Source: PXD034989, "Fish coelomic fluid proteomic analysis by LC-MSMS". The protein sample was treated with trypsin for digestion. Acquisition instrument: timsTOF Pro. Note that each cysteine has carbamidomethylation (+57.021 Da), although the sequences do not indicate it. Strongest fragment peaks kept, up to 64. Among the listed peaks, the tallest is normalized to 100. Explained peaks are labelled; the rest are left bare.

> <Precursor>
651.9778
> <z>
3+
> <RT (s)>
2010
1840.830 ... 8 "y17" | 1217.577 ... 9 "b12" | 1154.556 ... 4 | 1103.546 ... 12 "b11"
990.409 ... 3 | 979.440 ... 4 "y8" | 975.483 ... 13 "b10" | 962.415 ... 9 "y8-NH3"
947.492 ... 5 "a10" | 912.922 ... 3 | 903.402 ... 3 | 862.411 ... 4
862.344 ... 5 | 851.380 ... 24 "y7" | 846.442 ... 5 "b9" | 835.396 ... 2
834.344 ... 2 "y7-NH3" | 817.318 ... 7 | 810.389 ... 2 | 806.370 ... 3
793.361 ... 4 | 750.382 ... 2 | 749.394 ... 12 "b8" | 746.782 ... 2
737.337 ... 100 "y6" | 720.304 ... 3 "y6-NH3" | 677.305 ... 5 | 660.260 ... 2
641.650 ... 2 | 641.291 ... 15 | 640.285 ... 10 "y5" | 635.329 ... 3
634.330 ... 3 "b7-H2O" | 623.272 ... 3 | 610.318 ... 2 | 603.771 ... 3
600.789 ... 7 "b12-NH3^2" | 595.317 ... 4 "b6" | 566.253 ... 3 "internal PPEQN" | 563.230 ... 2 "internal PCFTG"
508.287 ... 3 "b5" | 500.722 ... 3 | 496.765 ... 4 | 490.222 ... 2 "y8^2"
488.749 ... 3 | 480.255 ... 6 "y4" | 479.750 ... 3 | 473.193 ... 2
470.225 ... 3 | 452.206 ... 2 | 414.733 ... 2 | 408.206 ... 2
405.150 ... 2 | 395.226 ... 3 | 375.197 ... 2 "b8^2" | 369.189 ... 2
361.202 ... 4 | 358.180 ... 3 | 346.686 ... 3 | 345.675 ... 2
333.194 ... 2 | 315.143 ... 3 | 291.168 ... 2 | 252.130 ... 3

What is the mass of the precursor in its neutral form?
1952.912 Da = 3 × (m/z − 1.00728).

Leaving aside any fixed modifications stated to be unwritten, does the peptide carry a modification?
No.

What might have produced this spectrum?
IGSIHSGPPEQNPCFTGR
Certainty: 99%
Not ruled out: none found

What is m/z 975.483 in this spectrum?
m/z 975.483 is due to b10, that is, the first 10 residues (IGSIHSGPPE), charge 1+.